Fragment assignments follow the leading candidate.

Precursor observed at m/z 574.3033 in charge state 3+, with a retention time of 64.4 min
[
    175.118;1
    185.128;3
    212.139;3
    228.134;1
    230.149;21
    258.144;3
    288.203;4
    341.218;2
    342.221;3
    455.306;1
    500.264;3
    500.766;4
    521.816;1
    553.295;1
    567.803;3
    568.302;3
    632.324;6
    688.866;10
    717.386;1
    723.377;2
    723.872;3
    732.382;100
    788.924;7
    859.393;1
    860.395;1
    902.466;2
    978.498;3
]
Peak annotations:
732.382	y12++
230.149	a2+
688.866	y11++
788.924	y13++
632.324	y10++
258.144	b2+
723.872	y12-NH3++
568.302	p-H2O+++
978.498	y8+
567.803	y9++
723.377	y12-H2O++
228.134	int. NL
175.118	y1+
What it could be: {"[Carbamidomethyl]-SLSIERPTYTNLNR": "very likely"}
Modified residues: carbamidomethylation on the N-terminus
Monoisotopic mass: 1719.8904 Da
Error: -1.4 ppm
Taxon: Arabidopsis thaliana
Residues whose order the peaks leave open: P7-N13

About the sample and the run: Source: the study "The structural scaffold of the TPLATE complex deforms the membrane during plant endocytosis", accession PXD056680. Taxon: Arabidopsis thaliana. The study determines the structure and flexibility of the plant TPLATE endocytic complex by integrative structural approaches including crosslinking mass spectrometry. Digest: trypsin.